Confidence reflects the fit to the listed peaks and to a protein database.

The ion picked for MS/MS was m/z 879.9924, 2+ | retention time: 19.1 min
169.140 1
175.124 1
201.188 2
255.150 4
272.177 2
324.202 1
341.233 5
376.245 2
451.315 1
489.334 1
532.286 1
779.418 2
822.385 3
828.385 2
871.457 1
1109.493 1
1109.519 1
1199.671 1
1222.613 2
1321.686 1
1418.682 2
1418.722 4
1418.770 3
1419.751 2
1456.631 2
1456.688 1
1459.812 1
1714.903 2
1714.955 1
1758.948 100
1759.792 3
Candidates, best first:
1) LARPVLGGNTTFPYPR: good, 90%
Modifications: none
Calculated mass: 1757.9577 Da
Mass error: +7.1 ppm
Share of listed intensity explained: 78%
Backbone bonds with an ion: 5 of 15
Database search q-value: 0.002
Neutral mass: 1757.970 Da
Labelled peaks:
ion	m/z
y2-NH3	255.150
b3-NH3	324.202
b3	341.233
y4	532.286
y14-NH3++	779.418
prec-NH3++	871.457
y10	1109.519
y11	1222.613
y12	1321.686
y13	1418.722
prec	1758.948

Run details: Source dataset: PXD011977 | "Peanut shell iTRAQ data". Organism(s): Arachis hypogaea. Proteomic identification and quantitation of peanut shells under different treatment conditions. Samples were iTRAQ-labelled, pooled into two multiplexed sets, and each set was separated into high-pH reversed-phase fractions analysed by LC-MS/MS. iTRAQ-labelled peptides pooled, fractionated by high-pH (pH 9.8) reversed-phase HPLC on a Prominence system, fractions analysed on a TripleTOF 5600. The sample: run type: fraction series; material: shell; extract: high-pH reversed-phase peptide fraction; itraq channels: mixed treatment conditions. Enzyme: trypsin. Tandem mass spectra were obtained on TripleTOF 5600.